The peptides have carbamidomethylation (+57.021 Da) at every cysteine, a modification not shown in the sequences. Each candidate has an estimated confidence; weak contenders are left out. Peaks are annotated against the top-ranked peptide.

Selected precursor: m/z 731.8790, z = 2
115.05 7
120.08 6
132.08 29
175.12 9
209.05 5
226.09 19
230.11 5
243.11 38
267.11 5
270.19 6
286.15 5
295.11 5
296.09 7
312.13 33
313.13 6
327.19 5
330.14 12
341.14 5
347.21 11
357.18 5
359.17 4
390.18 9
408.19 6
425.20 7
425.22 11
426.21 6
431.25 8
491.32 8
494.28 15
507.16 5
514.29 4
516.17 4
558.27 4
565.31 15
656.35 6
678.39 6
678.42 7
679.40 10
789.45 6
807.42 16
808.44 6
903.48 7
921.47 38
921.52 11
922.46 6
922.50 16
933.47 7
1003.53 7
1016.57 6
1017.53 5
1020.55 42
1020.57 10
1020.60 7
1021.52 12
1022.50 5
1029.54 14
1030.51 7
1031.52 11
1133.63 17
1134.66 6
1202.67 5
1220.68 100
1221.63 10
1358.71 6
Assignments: 175.12 is y1 +R; 347.21 is y3 +TA; 494.28 is y4 +F; 565.31 is y5 +A; 678.39 is y6 +L; 807.42 is y7 +E; 921.47 is y8 +N; 1020.55 is y9 +V; 1133.63 is y10 +L; 1220.68 is y11 +S; 243.11 is b2 +NQ; 330.14 is b3 +S; 903.48 is y8-H2O; 1003.53 is y9-NH3; 1202.67 is y11-H2O; 226.09 is b2-NH3; 312.13 is b3-H2O; 425.22 is b4-H2O; 426.21 is b4-NH3; 357.18 is int NEL; 120.08 is imm. F
Match: NQSLVNELAFTAR
Certainty: near certain, 99%
Competing matches: none
Chemical formula: C63H103N19O21
Calculated monoisotopic mass: 1461.7576 Da
Mass error: -9.7 ppm
Matched intensity: 56%
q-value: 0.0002
Taxon: Pan troglodytes
Measured neutral mass: 1461.743 Da
Order not shown by the fragments: N1-Q2, T11-A12

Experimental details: The study's record names Pan troglodytes and Pongo pygmaeus. Sample details: material: sperm cells. Protease for the digest: trypsin. Mass spectrometer: Orbitrap Fusion.